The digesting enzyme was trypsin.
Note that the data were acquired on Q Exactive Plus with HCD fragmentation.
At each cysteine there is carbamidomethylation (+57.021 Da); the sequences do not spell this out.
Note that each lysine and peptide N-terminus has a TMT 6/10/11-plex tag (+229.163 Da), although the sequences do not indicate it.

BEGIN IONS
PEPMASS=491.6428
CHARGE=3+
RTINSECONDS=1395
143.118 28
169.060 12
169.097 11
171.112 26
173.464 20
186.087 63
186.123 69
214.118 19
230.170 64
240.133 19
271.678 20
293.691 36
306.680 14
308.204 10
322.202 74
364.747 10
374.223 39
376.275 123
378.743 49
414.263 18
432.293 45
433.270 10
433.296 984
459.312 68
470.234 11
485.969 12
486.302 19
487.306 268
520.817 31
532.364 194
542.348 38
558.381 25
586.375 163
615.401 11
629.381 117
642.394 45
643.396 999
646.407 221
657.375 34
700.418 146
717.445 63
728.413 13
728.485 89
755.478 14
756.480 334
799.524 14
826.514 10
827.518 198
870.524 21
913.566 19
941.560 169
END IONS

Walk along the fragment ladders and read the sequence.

Charge 3+ and m/z 491.6428 put the neutral mass of the precursor at 1471.907 Da.

y ladder as read from the C-terminus, with water plus a proton (19.018) as the base:
y1 376.275: +357.257 = K(+229.16)
y2 433.296: +57.021 = G
y3 532.364: +99.068 = V
y4 646.407: +114.043 = N
y5 717.445: +71.038 = A
End of the y ladder to MH+: 755.47 = an unread stretch

b series | from N-terminus | start H+ (1.007):
b2 374.223: +373.216 = tentatively G + S, after taking off the terminal +229.16, order unknown
b3 487.306: +113.083 = L/I
b4 586.375: +99.069 = V
b5 643.396: +57.021 = G
b6 756.480: +113.084 = L/I
b7 827.518: +71.038 = A
b8 941.560: +114.042 = N
MH+ - H2O - last b ion: 513.34 = tentatively K(+229.16) + R, order unknown

Putting the steps together: <373.216>LVGLANVGK. This is not a full sequence. I and L are not distinguished.

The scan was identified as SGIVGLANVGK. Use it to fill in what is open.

373.216 Da is [+229.1629]-SG, whose residues add up to 373.216.
Whole peptide: calculated 1471.913 Da, measured 1471.907.

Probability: 99%
Matched peaks:
376.275,y1
433.296,y2
532.364,y3
646.407,y4
717.445,y5
374.223,b2
487.306,b3
586.375,b4
643.396,b5
756.480,b6
827.518,b7
941.560,b8
629.381,y4-17
700.418,y5-17
870.524,y7-17
459.312,a3
558.381,a4
615.401,a5
728.485,a6
799.524,a7
913.566,a8
485.969,parent-17^3
143.118,GI-28 internal
171.112,GI internal
186.087,AN internal
186.123,NV-28 internal
214.118,NV internal
230.170,whole tag
486.302,parent-17^3 iso1